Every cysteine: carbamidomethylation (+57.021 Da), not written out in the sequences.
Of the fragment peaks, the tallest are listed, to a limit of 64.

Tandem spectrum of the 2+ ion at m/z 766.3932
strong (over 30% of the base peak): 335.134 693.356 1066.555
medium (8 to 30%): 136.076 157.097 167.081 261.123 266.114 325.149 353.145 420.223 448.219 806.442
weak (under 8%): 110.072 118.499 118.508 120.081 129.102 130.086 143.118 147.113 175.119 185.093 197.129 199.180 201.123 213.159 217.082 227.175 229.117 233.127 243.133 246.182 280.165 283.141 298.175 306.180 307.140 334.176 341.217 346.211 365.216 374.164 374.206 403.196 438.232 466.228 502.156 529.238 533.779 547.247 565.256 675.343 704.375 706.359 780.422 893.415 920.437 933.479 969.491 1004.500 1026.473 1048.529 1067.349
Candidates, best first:
#1 [Gln->pyro-Glu]-QGPSLPYIPSGSFAK (prob. 0.99)
Modified residues: cyclisation to pyroglutamate on the N-terminus | Calculated mass: 1530.7718 Da | Precursor mass error: +0.0 ppm | Explained intensity: 83% | Backbone bonds with an ion: 8 of 14 | Organism: Escherichia coli
Fragment assignments:
- 120.081: F immonium
- 129.102: y1-H2O
- 130.086: y1-NH3
- 136.076: Y immonium
- 147.113: y1
- 157.097: internal PS-CO
- 167.081: internal PS-H2O
- 185.093: internal PS
- 201.123: y2-NH3
- 233.127: internal PY-CO
- 261.123: internal PY
- 266.114: b3
- 280.165: internal PSL-H2O
- 298.175: internal PSL
- 325.149: a4
- 335.134: b4-H2O
- 353.145: b4
- 365.216: y3
- 374.206: internal LPY
- 438.232: a5
- 448.219: b5-H2O
- 466.228: b5
- 533.779: y10++
- 547.247: internal PSGSFA
- 675.343: y7-H2O
- 693.356: y7
- 806.442: y8
- 969.491: y9
- 1066.555: y10

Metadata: The specimen is from Escherichia coli. Conditions of this sample: strain: K-12; material: cell pellet; medium: M9 minimal medium with glucose. Digestion of the proteins employed trypsin. Recorded with HCD fragmentation (instrument: Q Exactive Plus).